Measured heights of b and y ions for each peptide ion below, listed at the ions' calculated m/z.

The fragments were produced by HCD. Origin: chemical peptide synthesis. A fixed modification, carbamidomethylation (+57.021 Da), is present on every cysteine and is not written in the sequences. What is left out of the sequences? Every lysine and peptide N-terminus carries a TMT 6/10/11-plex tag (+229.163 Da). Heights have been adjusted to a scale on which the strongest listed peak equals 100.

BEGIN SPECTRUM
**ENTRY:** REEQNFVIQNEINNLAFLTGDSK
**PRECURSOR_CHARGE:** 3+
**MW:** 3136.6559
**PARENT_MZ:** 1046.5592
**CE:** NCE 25
|m/z|Height|Ion|
|---|---|---|
|376.276|11|y1|
|386.271|2|b1|
|443.733|2|b5(2+)|
|463.308|50|y2|
|515.314|4|b2|
|517.267|7|b6(2+)|
|566.801|9|b7(2+)|
|578.335|13|y3|
|623.343|13|b8(2+)|
|635.356|67|y4|
|644.357|4|b3|
|687.372|15|b9(2+)|
|736.404|100|y5|
|744.394|11|b10(2+)|
|772.415|2|b4|
|808.915|30|b11(2+)|
|849.488|65|y6|
|865.457|30|b12(2+)|
|886.458|2|b5|
|922.479|20|b13(2+)|
|946.999|4|y15(2+)|
|979.500|30|b14(2+)|
|996.556|76|y7|
|1003.541|4|y16(2+)|
|1033.526|9|b6|
|1036.042|46|b15(2+)|
|1067.593|76|y8|
|1071.561|59|b16(2+)|
|1132.595|20|b7|
|1145.095|28|b17(2+)|
|1180.677|13|y9|
|1201.637|30|b18(2+)|
|1245.679|20|b8|
|1252.161|13|b19(2+)|
|1294.720|9|y10|
|1338.185|4|b21(2+)|
|1373.737|7|b9|
|1408.763|17|y11|
|1521.847|7|y12|
END SPECTRUM

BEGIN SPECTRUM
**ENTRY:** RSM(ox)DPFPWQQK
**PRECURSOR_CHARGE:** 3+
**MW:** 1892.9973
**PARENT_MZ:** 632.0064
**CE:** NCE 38
|m/z|Height|Ion|
|---|---|---|
|193.639|3|b1(2+)|
|237.155|3|b2(2+)|
|310.673|2|b3(2+)|
|368.186|100|b4(2+)|
|376.276|46|y1|
|386.271|3|b1|
|409.740|3|y4(2+)|
|416.713|11|b5(2+)|
|490.247|23|b6(2+)|
|504.334|56|y2|
|538.773|11|b7(2+)|
|580.327|2|y7(2+)|
|632.393|98|y3|
|695.842|2|b9(2+)|
|735.366|13|b4|
|818.472|25|y4|
|915.525|54|y5|
|979.487|10|b6|
|1062.593|3|y6|
|1159.646|18|y7|
END SPECTRUM

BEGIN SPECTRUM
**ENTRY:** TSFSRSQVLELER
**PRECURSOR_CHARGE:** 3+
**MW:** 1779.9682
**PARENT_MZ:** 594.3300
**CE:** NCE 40
|m/z|Height|Ion|
|---|---|---|
|175.119|100|y1|
|304.162|8|y2|
|331.218|9|b1|
|404.729|9|b5(2+)|
|417.246|29|y3|
|418.250|25|b2|
|448.245|4|b6(2+)|
|512.275|22|b7(2+)|
|546.288|19|y4|
|561.809|24|b8(2+)|
|565.318|26|b3|
|608.836|3|y10(2+)|
|618.351|23|b9(2+)|
|652.350|13|b4|
|659.372|44|y5|
|682.370|7|y11(2+)|
|682.872|73|b10(2+)|
|725.886|12|y12(2+)|
|739.414|16|b11(2+)|
|758.441|26|y6|
|803.936|18|b12(2+)|
|886.499|12|y7|
|895.484|3|b6|
|973.531|25|y8|
|1023.542|2|b7|
|1122.610|2|b8|
|1364.737|3|b10|
|1450.765|2|y12|
END SPECTRUM

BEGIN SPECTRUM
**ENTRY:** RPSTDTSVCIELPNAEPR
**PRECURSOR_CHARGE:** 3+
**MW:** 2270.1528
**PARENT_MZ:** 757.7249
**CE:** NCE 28
|m/z|Height|Ion|
|---|---|---|
|272.172|62|y2|
|342.177|22|y6(2+)|
|386.271|7|b1|
|393.719|53|b5(2+)|
|444.243|5|b6(2+)|
|487.759|20|b7(2+)|
|537.293|33|b8(2+)|
|586.294|6|y5|
|599.798|4|y10(2+)|
|617.308|67|b9(2+)|
|673.850|22|b10(2+)|
|683.347|90|y6|
|738.372|100|b11(2+)|
|786.431|13|b5|
|794.914|67|b12(2+)|
|796.431|28|y7|
|900.462|6|b14(2+)|
|925.474|34|y8|
|1000.501|44|b16(2+)|
|1038.558|15|y9|
|1073.579|12|b8|
|1198.589|22|y10|
|1475.736|7|b11|
|1485.737|11|y13|
|1588.820|7|b12|
END SPECTRUM

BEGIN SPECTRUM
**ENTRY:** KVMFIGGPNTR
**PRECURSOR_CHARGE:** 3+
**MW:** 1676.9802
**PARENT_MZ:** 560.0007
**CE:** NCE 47
|m/z|Height|Ion|
|---|---|---|
|175.119|100|y1|
|276.167|10|y2|
|294.218|55|b1(2+)|
|343.752|41|b2(2+)|
|409.272|62|b3(2+)|
|482.806|34|b4(2+)|
|487.262|8|y4|
|539.348|9|b5(2+)|
|544.284|5|y5|
|567.859|13|b6(2+)|
|587.428|21|b1|
|596.370|15|b7(2+)|
|601.305|28|y6|
|686.497|5|b2|
|714.389|12|y7|
|817.537|6|b3|
|861.458|12|y8|
|992.498|6|y9|
|1091.567|6|y10|
END SPECTRUM

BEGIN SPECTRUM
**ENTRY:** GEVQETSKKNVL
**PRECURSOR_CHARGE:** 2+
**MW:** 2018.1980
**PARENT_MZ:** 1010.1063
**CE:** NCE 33
|m/z|Height|Ion|
|---|---|---|
|231.170|3|y2|
|287.192|8|b1|
|416.234|36|b2|
|515.303|23|b3|
|624.408|12|y7(2+)|
|643.361|20|b4|
|702.471|13|y4|
|752.959|11|y9(2+)|
|772.404|25|b5|
|802.493|14|y10(2+)|
|838.003|41|b9(2+)|
|867.014|7|y11(2+)|
|873.452|10|b6|
|895.025|71|b10(2+)|
|944.559|100|b11(2+)|
|960.484|5|b7|
|1059.729|7|y5|
|1146.761|12|y6|
|1247.809|17|y7|
|1317.741|7|b8|
|1376.851|15|y8|
|1504.910|11|y9|
|1603.978|5|y10|
END SPECTRUM

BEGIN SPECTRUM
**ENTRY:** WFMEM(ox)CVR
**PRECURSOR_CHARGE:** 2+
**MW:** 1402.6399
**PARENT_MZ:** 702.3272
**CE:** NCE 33
|m/z|Height|Ion|
|---|---|---|
|175.119|100|y1|
|274.187|20|y2|
|416.250|96|b1|
|434.218|24|y3|
|563.318|52|b2|
|581.253|22|y4|
|694.358|59|b3|
|710.296|9|y5|
|823.401|88|b4|
|841.336|10|y6|
|970.436|15|b5|
|988.405|21|y7|
|1130.467|12|b6|
END SPECTRUM

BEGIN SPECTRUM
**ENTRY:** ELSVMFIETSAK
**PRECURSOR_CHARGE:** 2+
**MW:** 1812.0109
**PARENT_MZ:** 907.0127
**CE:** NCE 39
|m/z|Height|Ion|
|---|---|---|
|359.213|98|b1|
|376.276|69|y1|
|447.313|35|y2|
|472.297|65|b2|
|534.345|40|y3|
|559.329|100|b3|
|635.393|59|y4|
|658.397|73|b4|
|764.435|50|y5|
|789.438|90|b5|
|877.519|40|y6|
|936.506|65|b6|
|1024.588|33|y7|
|1049.590|31|b7|
|1155.628|35|y8|
|1178.633|18|b8|
|1254.697|10|y9|
|1341.729|17|y10|
END SPECTRUM